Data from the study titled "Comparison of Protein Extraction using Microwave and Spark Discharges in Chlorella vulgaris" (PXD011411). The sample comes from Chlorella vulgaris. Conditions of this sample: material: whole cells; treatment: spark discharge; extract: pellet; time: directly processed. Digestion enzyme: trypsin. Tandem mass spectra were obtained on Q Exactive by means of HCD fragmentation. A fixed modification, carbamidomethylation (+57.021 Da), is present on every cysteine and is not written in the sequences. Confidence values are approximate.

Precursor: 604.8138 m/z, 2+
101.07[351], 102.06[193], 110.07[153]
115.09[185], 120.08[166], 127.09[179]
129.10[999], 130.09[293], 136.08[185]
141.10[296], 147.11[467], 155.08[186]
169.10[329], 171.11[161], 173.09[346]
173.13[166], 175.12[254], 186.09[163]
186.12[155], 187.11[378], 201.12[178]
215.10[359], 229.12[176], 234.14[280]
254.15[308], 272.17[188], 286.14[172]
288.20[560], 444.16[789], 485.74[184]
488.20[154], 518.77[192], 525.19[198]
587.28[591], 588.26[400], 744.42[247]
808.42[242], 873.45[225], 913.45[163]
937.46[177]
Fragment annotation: 147.11 = y1+ | 234.14 = y2+ | 808.42 = y7+ | 937.46 = y8+ | 518.77 = y9++ | 173.09 = b2+ | 129.10 = y1-H2O+ | 130.09 = y1-NH3+ | 744.42 = y7-CH4SO+ | 155.08 = b2-H2O+ | 254.15 = b3-H2O+ | 102.06 = immonium E
ID: ATVEALKDM(ox)SK (prob. 99%)
Modifications: oxidation on M9
Chemical formula: C50H89N13O19S
Calculated mass: 1207.6118 Da
Cleavages seen: 5 of 10